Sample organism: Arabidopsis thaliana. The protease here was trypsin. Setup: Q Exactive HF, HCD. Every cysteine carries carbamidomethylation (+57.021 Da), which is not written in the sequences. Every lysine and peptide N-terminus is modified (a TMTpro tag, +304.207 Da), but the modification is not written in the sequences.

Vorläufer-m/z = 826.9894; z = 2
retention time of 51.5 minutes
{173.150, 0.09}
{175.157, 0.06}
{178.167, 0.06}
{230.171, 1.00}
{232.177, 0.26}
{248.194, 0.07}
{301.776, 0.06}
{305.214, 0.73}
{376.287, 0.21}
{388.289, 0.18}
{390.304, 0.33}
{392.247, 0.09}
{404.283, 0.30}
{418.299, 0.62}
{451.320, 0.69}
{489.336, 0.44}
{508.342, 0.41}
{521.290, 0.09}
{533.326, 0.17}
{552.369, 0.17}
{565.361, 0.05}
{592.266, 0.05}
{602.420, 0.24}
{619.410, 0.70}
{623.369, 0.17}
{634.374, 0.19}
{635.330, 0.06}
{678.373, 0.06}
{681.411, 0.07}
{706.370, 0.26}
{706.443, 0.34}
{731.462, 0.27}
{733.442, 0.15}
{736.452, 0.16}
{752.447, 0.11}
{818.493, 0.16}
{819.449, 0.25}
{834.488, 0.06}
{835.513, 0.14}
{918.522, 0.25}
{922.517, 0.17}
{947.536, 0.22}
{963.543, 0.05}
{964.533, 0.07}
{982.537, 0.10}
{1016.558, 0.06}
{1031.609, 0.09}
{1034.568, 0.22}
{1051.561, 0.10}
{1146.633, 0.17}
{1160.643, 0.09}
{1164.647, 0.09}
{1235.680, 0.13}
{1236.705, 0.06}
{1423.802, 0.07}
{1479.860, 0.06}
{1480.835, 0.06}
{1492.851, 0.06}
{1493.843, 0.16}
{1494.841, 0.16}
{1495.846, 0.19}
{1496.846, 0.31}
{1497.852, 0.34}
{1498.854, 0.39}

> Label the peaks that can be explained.
y(1) +K at 451.320; y(3) +PA at 619.410; y(4) +S at 706.443; y(6) +SE at 922.517; y(7) +E at 1051.561; y(8) +L at 1164.647; y(9) +A at 1235.680; b(1) +I at 418.299; b(2) +A at 489.336; b(3) +L at 602.420; b(4) +E at 731.462; b(5) +S at 818.493; b(6) +E at 947.536; b(7) +S at 1034.568; y(8)-H2O at 1146.633; b(7)-H2O at 1016.558; a(1) at 390.304; tag ion at 305.214

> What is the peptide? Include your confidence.
* IALESESPAK (99%)

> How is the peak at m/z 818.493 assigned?
m/z 818.493 represents b(5), namely the first 5 residues (IALES), charge 1+.

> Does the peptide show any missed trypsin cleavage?
Missed sites: 0.